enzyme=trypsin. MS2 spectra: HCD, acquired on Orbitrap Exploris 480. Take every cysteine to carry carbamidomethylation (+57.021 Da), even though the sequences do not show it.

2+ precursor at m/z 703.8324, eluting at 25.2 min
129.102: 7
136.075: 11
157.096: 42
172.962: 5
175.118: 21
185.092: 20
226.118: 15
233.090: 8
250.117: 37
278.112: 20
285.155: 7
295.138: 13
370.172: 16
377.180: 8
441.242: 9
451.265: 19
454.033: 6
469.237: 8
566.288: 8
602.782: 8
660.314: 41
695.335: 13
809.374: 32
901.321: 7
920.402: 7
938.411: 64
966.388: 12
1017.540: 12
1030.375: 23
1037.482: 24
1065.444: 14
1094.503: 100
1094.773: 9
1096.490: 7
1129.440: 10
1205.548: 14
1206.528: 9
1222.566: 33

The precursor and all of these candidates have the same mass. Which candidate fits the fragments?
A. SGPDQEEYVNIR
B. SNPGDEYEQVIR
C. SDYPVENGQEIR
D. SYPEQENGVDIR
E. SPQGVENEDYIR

Final answer: E, SPQGVENEDYIR. Totals of matched b and y ions: 2 for A, 2 for B, 2 for C, 2 for D and 13 for E.

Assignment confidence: confident
Marked peaks: 175.118 [y1]; 451.265 [y3]; 566.288 [y4]; 695.335 [y5]; 809.374 [y6]; 938.411 [y7]; 1037.482 [y8]; 1094.503 [y9]; 1222.566 [y10]; 660.314 [y11++]; 185.092 [b2]; 370.172 [b4]; 469.237 [b5]; 920.402 [y7-H2O]; 1205.548 [y10-NH3]; 602.782 [y10-H2O++]; 295.138 [b3-H2O]; 157.096 [a2]; 285.155 [a3]; 441.242 [a5]; 226.118 [int PQ]; 136.075 [imm Y]